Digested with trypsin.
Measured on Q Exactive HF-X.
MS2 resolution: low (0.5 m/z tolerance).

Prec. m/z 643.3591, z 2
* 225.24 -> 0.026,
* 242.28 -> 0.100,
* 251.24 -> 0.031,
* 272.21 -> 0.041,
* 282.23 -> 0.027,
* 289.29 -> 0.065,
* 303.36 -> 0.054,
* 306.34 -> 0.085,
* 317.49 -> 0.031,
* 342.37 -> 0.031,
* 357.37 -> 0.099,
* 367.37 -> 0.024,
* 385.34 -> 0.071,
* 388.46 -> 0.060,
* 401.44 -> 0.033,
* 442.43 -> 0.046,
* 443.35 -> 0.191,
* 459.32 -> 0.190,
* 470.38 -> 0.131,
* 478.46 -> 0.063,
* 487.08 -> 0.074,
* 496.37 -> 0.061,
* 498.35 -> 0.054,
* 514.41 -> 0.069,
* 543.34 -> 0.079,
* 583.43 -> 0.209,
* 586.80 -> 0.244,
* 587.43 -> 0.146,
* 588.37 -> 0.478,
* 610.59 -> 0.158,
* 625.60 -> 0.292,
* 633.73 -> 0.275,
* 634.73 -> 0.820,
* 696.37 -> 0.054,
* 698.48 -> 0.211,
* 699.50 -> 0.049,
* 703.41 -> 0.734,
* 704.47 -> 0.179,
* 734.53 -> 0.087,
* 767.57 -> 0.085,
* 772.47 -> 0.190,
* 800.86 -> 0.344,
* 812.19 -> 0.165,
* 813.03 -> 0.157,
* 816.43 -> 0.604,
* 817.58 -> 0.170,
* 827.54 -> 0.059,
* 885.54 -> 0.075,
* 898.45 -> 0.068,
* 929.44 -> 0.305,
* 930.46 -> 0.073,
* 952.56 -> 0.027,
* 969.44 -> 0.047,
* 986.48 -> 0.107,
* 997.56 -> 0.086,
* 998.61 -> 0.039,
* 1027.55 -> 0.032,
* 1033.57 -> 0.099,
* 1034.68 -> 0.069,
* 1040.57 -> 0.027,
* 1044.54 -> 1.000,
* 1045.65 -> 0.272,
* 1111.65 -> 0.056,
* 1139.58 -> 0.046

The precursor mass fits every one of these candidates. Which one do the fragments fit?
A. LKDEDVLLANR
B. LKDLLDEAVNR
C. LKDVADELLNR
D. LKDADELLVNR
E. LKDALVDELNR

(B)
Count of matched b and y ions: 10 for A, 18 for B, 9 for C, 12 for D and 9 for E.

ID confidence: secure
Fragment assignments: 1044.54: y9, 634.73: parent-H2O 2+, 703.41: y6, 816.43: y7, 588.37: y5, 929.44: y8, 1045.65: y9 13C, 586.80: y10 2+, 698.48: b6, 583.43: b5, 459.32: y4, 704.47: y6 13C, 817.58: y7 13C, 470.38: b4, 242.28: b2, 357.37: b3, 997.56: b9, 930.46: y8 13C, 898.45: b8, 289.29: y2, 827.54: b7, 1111.65: b10, 699.50: b6 13C, 272.21: y2-NH3, 998.61: b9 13C, 1027.55: y9-NH3, 225.24: b2-NH3